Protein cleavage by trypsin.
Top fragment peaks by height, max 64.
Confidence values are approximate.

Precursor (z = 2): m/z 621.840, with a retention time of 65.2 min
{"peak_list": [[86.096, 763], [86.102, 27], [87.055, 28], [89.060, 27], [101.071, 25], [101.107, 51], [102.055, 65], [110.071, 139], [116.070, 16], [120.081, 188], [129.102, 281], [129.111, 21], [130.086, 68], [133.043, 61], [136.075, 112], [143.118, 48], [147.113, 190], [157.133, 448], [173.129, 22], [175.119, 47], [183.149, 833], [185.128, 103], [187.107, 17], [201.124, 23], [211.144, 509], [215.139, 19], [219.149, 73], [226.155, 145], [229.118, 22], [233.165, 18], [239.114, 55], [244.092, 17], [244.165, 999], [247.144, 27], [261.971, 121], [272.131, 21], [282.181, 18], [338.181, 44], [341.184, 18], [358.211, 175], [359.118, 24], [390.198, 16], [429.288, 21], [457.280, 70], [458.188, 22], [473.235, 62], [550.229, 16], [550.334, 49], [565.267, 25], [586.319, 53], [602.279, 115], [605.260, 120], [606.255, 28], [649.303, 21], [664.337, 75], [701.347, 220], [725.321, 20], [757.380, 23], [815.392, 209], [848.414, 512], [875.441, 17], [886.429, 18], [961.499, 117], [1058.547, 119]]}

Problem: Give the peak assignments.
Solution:
- 147.113: y1
- 244.165: y2
- 473.235: y4
- 602.279: y5
- 701.347: y6
- 848.414: y7
- 961.499: y8
- 1058.547: y9
- 586.319: y10 2+
- 185.128: b2
- 282.181: b3
- 129.102: y1-H2O
- 130.086: y1-NH3
- 226.155: y2-H2O
- 341.184: y3-H2O
- 157.133: a2
- 183.149: int IP-CO
- 201.124: int VE-CO
- 211.144: int IP
- 219.149: int FV-CO
- 229.118: int VE
- 244.092: int EN
- 247.144: int FV
- 358.211: int PLF
- 359.118: int END
- 457.280: int PLFV
- 458.188: int VEND
- 86.096: immonium L/I
- 87.055: immonium N
- 101.107: immonium K
- 102.055: immonium E
- 120.081: immonium F

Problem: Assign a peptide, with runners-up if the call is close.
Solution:
- AIPLFVENDPK: confident

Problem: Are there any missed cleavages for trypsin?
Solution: There are none.

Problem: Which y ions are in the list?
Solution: y1, y2, y4, y5, y6, y7, y8, y9 and y10.

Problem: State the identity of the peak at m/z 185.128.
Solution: m/z 185.128 is b2: the first 2 residues (AI), charge 1+.